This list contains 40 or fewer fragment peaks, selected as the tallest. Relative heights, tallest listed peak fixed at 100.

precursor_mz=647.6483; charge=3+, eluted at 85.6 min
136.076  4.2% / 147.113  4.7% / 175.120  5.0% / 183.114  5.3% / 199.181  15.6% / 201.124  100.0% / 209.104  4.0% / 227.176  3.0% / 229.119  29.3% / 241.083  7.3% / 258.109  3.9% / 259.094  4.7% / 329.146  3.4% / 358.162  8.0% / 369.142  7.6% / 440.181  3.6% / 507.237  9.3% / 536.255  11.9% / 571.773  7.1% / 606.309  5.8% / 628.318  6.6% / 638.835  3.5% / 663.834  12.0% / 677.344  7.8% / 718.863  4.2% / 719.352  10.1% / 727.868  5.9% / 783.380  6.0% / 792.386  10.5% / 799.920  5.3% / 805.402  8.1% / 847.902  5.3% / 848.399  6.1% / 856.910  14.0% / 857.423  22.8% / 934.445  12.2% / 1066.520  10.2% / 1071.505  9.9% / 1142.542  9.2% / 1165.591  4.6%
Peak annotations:
m/z 201.124: a2
m/z 229.119: b2
m/z 856.910: y15²⁺
m/z 934.445: y8
m/z 663.834: y12²⁺
m/z 536.255: y9²⁺
m/z 792.386: y14²⁺
m/z 719.352: y13-NH3²⁺
m/z 1071.505: y9
m/z 507.237: y4
m/z 1142.542: y10
m/z 805.402: y7
m/z 358.162: b3
m/z 677.344: y6
m/z 241.083: EE-H2O internal
m/z 571.773: y10²⁺
m/z 628.318: y11²⁺
m/z 848.399: y15-NH3²⁺
m/z 783.380: y14-H2O²⁺
m/z 727.868: y13²⁺
m/z 606.309: y5
m/z 847.902: y15-H2O²⁺
m/z 175.120: y1
m/z 259.094: EE internal
m/z 718.863: y13-H2O²⁺
m/z 209.104: AH internal
m/z 258.109: EQ internal
m/z 329.146: EQA internal
Candidate: DLEEQALAHEQAVNSMR (prob. 0.99)
Modified residues: none
Theoretical neutral mass: 1939.9058 Da
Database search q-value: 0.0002
Protein match: Myosin motor domain-containing protein (NEMVEDRAFT_v1g60683, A7RUF8)
Position in protein: 459-475
Species: Nematostella vectensis
Precursor neutral mass: 1939.923 Da

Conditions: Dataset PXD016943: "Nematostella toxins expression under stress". The sample derives from Nematostella vectensis. The study asks how abiotic stress affects venom (toxin) production in the sea anemone Nematostella vectensis from populations along a latitudinal cline. For proteomics, female polyps from a Massachusetts and a North Carolina population were exposed to a combined stress (heat, salinity, UV) or kept at control conditions, and their proteomes were compared by label-free quantification, with control and stress samples run in pairs and technical triplicates. Sample details: material: whole polyps (3 females pooled); strain: North Carolina population; treatment: control (20 °C, normal conditions). The sample was digested using trypsin. Acquisition: HCD on Q Exactive.